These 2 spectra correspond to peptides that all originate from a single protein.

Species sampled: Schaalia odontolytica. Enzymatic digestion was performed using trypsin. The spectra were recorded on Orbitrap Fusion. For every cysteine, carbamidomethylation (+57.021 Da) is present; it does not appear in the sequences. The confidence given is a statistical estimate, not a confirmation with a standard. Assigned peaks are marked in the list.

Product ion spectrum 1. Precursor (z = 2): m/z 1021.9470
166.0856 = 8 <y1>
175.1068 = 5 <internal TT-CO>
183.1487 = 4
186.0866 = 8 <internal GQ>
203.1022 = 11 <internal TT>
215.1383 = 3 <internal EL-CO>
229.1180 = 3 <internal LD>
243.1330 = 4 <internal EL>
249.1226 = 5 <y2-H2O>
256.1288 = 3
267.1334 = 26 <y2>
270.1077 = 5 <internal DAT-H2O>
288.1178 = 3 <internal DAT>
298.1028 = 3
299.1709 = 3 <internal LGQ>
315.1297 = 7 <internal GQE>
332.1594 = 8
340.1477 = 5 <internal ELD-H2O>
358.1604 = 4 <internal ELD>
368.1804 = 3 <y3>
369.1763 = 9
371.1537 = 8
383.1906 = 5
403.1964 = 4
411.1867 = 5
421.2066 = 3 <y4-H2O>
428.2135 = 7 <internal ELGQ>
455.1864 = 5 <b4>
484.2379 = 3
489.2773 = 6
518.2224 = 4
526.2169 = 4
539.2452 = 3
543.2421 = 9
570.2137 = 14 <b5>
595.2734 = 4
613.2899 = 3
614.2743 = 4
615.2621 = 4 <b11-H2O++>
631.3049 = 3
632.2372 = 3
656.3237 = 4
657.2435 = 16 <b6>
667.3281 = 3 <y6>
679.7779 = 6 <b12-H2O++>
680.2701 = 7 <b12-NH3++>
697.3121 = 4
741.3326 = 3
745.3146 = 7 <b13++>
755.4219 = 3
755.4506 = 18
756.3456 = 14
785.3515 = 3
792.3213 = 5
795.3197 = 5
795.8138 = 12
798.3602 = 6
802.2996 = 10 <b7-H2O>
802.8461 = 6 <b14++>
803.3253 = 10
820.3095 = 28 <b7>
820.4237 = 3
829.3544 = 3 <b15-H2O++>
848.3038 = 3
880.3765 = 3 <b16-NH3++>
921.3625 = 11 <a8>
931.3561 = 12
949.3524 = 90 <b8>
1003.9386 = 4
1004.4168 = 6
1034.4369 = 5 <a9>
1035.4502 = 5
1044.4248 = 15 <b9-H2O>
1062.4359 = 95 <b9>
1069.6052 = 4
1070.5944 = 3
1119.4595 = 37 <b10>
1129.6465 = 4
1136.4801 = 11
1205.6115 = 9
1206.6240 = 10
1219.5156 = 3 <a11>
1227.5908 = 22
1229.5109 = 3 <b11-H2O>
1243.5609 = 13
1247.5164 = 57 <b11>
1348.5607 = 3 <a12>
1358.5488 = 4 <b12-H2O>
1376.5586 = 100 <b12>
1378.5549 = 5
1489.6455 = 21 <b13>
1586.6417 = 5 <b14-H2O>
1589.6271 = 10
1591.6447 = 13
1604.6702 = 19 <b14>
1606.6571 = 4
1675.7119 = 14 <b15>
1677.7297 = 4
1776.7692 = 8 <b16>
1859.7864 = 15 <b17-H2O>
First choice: TSEHDSYELGQELDATTF, 99%

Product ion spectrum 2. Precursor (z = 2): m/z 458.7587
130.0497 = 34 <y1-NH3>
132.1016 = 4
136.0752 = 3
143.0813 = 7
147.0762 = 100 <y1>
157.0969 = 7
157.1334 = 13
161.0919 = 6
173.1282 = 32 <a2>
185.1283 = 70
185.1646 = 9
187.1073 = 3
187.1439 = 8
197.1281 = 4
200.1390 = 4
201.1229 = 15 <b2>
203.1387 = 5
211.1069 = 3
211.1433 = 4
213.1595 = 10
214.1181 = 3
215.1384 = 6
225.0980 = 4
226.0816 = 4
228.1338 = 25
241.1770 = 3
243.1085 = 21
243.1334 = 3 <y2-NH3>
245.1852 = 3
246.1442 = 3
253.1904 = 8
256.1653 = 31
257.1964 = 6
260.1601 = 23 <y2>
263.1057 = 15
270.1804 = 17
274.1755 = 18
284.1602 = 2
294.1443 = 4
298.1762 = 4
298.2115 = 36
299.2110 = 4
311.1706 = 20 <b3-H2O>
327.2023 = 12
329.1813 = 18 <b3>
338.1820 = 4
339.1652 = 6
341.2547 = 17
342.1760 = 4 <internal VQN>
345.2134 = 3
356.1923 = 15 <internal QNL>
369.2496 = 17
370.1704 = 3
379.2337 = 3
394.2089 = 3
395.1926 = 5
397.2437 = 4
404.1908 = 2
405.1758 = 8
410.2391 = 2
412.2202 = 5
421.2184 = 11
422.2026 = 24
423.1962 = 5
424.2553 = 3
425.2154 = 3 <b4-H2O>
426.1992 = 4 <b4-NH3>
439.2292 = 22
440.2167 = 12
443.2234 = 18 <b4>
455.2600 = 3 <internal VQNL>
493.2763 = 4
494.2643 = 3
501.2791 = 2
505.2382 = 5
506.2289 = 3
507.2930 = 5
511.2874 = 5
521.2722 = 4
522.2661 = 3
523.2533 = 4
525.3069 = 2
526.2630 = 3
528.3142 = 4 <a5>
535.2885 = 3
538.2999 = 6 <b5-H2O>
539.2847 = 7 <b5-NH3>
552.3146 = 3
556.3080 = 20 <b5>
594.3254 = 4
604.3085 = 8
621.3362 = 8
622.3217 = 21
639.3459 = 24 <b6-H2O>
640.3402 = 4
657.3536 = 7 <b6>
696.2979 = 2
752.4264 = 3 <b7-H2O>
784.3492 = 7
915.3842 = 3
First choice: TVQNLTIQ, 99%

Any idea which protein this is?
Large ribosomal subunit protein uL3 (rplC, A0A0V8RY32).

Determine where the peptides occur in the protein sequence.
TSEHDSYELGQELDATTF (95-112), TVQNLTIQ (182-189).

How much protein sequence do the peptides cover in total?
Residues covered: 26; residues in the protein: 221; coverage: 12%.